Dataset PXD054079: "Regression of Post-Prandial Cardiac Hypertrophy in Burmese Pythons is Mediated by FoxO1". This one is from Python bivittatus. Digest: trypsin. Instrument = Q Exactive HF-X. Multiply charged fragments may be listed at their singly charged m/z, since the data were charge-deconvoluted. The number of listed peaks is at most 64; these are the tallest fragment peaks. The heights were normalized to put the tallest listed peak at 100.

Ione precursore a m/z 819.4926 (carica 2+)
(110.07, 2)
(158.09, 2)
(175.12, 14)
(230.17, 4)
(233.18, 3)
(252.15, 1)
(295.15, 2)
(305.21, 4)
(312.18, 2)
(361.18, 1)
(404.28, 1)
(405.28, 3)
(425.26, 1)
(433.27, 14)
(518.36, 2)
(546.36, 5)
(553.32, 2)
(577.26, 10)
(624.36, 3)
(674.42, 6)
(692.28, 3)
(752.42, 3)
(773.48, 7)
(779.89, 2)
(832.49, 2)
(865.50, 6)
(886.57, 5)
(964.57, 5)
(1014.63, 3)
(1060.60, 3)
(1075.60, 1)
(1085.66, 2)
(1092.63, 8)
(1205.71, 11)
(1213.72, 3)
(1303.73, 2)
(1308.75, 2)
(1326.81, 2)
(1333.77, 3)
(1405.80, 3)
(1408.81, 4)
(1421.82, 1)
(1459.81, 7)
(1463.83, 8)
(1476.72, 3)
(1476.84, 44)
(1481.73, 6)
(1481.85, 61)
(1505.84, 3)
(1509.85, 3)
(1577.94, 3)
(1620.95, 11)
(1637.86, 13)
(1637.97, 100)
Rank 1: [TMTpro]-QIQVLQAQLHR - confident
PTMs: a TMTpro tag on the N-terminus; Elemental formula: C66[13C]7H125N21[15N]2O19; Precursor mass error: +0.5 ppm; Cleavages seen: 10 of 10; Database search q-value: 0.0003; From protein: Sarcolemmal membrane-associated protein (SLMAP, A0A9F2QB94); Protein positions: 562-572; Protein's organism: Python bivittatus; Neutral mass: 1636.971 Da; Stretches of unproven order: none
Assigned peaks: Imm-H (110.07), y1-NH3+ (158.09), y1+ (175.12), y2-NH3+ (295.15), whole tag (305.21), y2+ (312.18), a1+ (405.28), y3+ (425.26), b1+ (433.27), a2+ (518.36), b2+ (546.36), y4+ (553.32), y5+ (624.36), b3+ (674.42), y6+ (752.42), b4+ (773.48), y7+ (865.50), b5+ (886.57), y8+ (964.57), b6+ (1014.63), y9-NH3+ (1075.60), b7+ (1085.66), y9+ (1092.63), y10+ (1205.71), b8+ (1213.72), b9+ (1326.81), prec+ (1637.97)